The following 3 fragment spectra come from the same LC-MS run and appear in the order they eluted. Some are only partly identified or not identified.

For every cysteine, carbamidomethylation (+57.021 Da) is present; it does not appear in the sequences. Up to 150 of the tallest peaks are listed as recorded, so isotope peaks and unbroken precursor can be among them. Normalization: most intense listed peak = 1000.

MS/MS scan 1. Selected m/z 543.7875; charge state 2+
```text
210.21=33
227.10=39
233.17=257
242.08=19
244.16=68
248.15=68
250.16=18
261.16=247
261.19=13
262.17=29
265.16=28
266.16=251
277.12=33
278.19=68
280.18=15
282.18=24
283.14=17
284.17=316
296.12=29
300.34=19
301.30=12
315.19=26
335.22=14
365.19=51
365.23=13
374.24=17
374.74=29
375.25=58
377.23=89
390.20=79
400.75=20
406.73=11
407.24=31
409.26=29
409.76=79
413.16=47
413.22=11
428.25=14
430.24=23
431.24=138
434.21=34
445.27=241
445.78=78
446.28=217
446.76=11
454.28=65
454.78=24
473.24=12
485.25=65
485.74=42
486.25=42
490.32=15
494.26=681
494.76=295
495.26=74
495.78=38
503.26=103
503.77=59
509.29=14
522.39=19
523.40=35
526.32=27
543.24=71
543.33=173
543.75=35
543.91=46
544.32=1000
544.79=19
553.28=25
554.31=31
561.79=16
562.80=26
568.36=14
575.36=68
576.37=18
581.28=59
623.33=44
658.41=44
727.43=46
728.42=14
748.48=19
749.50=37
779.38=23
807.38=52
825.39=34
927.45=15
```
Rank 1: EK(+4)S(ph)PALPEK(+4)
P(correct): 0.55
Annotated peaks: 377.23 y3; 244.16 b2-H2O; 807.38 b7; 727.43 y7-H3PO4; 658.41 y6; 825.39 y7; 262.17 b2; 280.18 y2; 490.32 y4; 428.25 b4-H3PO4

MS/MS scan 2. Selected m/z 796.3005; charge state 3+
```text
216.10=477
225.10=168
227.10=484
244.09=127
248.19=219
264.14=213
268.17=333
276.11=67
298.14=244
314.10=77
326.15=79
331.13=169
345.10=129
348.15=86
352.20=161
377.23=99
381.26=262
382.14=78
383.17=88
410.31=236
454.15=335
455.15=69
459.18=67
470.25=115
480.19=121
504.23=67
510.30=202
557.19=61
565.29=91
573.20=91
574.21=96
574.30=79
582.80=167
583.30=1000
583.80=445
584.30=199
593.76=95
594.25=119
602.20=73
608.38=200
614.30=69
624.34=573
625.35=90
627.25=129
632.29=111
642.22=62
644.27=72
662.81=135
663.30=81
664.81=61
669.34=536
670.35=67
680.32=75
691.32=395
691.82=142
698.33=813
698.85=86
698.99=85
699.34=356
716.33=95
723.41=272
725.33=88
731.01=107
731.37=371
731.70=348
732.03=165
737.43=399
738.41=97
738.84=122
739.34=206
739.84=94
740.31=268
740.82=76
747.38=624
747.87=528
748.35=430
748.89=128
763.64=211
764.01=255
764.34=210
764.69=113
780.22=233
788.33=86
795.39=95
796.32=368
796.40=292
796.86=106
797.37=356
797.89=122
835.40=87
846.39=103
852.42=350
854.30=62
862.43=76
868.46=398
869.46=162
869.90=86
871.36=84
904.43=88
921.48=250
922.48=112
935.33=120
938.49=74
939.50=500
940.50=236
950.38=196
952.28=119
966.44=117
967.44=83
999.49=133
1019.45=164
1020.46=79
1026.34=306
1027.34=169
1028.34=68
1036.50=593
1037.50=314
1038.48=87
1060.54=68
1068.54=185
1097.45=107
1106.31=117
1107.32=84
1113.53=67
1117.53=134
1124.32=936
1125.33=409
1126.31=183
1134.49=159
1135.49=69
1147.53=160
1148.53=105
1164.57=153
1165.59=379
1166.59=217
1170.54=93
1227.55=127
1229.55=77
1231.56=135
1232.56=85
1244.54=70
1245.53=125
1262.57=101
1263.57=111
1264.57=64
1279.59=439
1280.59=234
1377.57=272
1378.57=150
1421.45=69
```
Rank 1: HSCS(ph)PMGDGDPEAMEES(ph)PR(+6)K(+4)
P(correct): 0.95
Molecular formula: C81[13C]6H135[2H]4N27O41P2S3 | Error: +3.6 ppm | Matched intensity: 32% | Source protein: Ubiquitin carboxyl-terminal hydrolase 36 (USP36, Q9P275)
Annotated peaks: 583.30 y10-H3PO4²⁺; 1124.32 b10; 939.50 y8-H3PO4; 583.80 y10-H3PO4²⁺+i; 1125.33 b10+i; 737.43 y6-H3PO4; 868.46 y7-H3PO4; 1165.59 y10-H3PO4; 454.15 b4-H3PO4; 1026.34 b10-H3PO4; 298.14 int PEA; 940.50 y8-H3PO4+i; 410.31 y3; 780.22 b6; 1166.59 y10-H3PO4+i; 763.64 precursor-H3PO4³⁺; 608.38 y5-H3PO4; 584.30 y10-H3PO4²⁺+2i; 1068.54 y9-H3PO4; 1027.34 b10-H3PO4+i; 225.10 b2; 1019.45 y8-H2O; 869.46 y7-H3PO4+i; 345.10 int GDGD; 952.28 b8; 966.44 y7; 1106.31 b10-H2O; 470.25 y8-H3PO4²⁺; 632.29 y10²⁺; 1263.57 y10; 573.20 int PMGDGD; 835.40 y6; 967.44 y7+i; 1020.46 y8-H2O+i; 455.15 b4-H3PO4+i; 1421.45 b13; 1028.34 b10-H3PO4+2i; 276.11 b5-H3PO4²⁺; 1264.57 y10+i; 854.30 b8-H3PO4

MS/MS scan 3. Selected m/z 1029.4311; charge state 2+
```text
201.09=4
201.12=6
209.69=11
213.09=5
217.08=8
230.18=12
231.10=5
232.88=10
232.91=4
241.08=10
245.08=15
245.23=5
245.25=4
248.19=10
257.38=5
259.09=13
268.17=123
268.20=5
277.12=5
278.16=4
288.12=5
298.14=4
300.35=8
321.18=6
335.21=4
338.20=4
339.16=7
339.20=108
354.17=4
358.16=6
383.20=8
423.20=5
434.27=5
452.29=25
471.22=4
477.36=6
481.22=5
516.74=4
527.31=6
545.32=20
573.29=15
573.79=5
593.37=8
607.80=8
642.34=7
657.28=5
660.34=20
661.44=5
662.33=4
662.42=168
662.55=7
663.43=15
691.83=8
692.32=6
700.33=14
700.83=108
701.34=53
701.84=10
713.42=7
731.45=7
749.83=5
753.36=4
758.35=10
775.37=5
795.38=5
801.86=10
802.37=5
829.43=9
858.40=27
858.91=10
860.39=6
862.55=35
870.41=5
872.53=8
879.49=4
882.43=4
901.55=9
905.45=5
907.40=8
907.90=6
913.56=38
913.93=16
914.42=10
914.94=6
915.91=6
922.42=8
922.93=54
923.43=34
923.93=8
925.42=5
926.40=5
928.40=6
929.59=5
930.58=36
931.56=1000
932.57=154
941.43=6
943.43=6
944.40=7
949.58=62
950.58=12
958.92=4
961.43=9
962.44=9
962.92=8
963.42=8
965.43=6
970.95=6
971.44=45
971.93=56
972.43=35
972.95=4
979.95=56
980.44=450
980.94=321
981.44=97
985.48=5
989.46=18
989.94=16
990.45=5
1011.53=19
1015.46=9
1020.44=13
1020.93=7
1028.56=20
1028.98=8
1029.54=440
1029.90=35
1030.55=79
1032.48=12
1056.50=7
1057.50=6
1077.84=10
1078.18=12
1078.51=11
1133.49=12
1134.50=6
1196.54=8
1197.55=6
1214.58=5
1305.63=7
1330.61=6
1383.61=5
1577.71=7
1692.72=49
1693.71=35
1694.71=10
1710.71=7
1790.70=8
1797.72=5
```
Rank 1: DELSDWS(ph)LAGEDDR(+6)DSR(+6)
P(correct): 0.95
Molecular formula: C67[13C]12H121N24O38P | Error: +3.0 ppm | Matched intensity: 35% | Source protein: RNA-binding protein FXR1 (FXR1, P51114)
Annotated peaks: 980.44 precursor-H3PO4²⁺; 980.94 precursor-H3PO4²⁺+i; 268.17 y2; 700.83 y12-H3PO4²⁺; 981.44 precursor-H3PO4²⁺+2i; 922.93 y16-H3PO4²⁺; 701.34 y12-H3PO4²⁺+i; 1692.72 b15-H3PO4; 1693.71 b15-H3PO4+i; 923.43 y16-H3PO4²⁺+i; 858.40 y15-H3PO4²⁺; 660.34 y5; 545.32 y4; 245.08 b2; 573.29 y10²⁺; 1020.44 precursor-H2O²⁺; 1032.48 y9; 758.35 y6-NH3; 858.91 y15-H3PO4²⁺+i; 701.84 y12-H3PO4²⁺+2i; 801.86 y14-H3PO4²⁺; 1694.71 b15-H3PO4+2i; 961.43 y8; 1015.46 y9-NH3; 1790.70 b15; 217.08 a2; 962.92 y16-H2O²⁺; 923.93 y16-H3PO4²⁺+2i; 383.20 y3; 907.40 y15²⁺; 607.80 y11-H3PO4²⁺; 642.34 y5-H2O; 944.40 y8-NH3; 358.16 b3; 928.40 b8-H3PO4; 527.31 y4-H2O; 907.90 y15²⁺+i; 943.43 y8-H2O; 802.37 y14-H3PO4²⁺+i; 775.37 y6; 1214.58 y11-H3PO4; 749.83 y12²⁺; 481.22 y8²⁺; 573.79 y10²⁺+i; 516.74 y9²⁺

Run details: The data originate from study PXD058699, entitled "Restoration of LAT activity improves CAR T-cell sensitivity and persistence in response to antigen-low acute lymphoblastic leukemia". The sample comes from Homo sapiens. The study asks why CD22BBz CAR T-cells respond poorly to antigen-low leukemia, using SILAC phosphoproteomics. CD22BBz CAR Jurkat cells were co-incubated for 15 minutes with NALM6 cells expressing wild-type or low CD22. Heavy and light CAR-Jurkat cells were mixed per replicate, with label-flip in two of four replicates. Sample conditions: strain: Jurkat (CD22BBz CAR clone) co-incubated with NALM6; material: cells; time: 15 min co-incubation; extract: phosphopeptides (TiO2 and Fe-NTA enrichment); fraction: high pH fraction 6. Peptides were generated by digestion with trypsin. The fragmentation method was HCD, and the measurements were made on Q Exactive HF-X.